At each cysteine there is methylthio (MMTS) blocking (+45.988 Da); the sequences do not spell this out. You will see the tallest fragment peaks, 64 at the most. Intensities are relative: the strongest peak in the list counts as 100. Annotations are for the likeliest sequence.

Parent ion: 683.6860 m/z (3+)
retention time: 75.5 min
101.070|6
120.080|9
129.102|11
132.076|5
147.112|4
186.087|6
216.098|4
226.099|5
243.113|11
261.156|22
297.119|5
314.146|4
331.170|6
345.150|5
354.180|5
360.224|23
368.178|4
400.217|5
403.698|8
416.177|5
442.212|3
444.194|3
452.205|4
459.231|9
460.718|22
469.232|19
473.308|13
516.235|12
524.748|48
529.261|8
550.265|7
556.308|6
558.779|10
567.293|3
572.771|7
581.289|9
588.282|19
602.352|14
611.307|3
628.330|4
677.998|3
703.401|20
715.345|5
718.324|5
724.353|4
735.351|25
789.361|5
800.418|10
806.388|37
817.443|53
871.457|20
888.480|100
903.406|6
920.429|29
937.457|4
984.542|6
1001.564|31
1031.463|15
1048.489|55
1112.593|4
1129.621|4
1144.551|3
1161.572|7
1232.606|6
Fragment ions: 147.112: y_1 +K | 261.156: y_2 +N | 360.224: y_3 +V | 473.308: y_4 +I | 602.352: y_5 +E | 703.401: y_6 +T | 817.443: y_7 +N | 888.480: y_8 +A | 1001.564: y_9 +L | 1129.621: y_10 +Q | 588.282: b_5 | 735.351: b_6 +F | 368.178: b_6++ | 806.388: b_7 +A | 403.698: b_7++ | 920.429: b_8 +N | 460.718: b_8++ | 1048.489: b_9 +Q | 524.748: b_9++ | 1161.572: b_10 +L | 581.289: b_10++ | 1232.606: b_11 +A | 724.353: b_13++ +NT | 129.102: y_1-H2O | 800.418: y_7-NH3 | 400.217: y_7-H2O++ | 871.457: y_8-NH3 | 984.542: y_9-NH3 | 1112.593: y_10-NH3 | 556.308: y_10-H2O++ | 243.113: b_2-NH3 | 442.212: b_4-NH3 | 718.324: b_6-NH3 | 789.361: b_7-NH3 | 903.406: b_8-NH3 | 452.205: b_8-NH3++ | 1031.463: b_9-NH3 | 516.235: b_9-NH3++ | 1144.551: b_10-NH3 | 572.771: b_10-NH3++ | 715.345: b_13-H2O++ | 186.087: internal AN | 216.098: internal NT | 314.146: internal ANQ | 416.177: internal ANTE | 101.070: immonium Q | 120.080: immonium F
Call: KMAQEFANQLANTEIVNK (confidence 0.99)
Calculated monoisotopic mass: 2048.0361 Da | Precursor mass error: +0.0 ppm | Share of listed intensity explained: 88% | From protein: Uncharacterized protein (PSON_ATCC_30995.1.T0880154, A0A8S1PVU4) | Location: 307-324 | Observed mass: 2048.036 Da | Peptide ends: one end was not made by the enzyme | Stretches of unproven order: K1-E5

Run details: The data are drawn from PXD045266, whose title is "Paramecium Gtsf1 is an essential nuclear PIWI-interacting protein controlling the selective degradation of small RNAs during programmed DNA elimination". This sample is of Paramecium triaurelia origin. Experimental condition: strain: 51; material: whole cells; time: about 1.5 h before onset of autogamy; extract: anti-FLAG immunoprecipitation. Protease used: trypsin. Tandem mass spectra were obtained on LTQ Orbitrap Elite.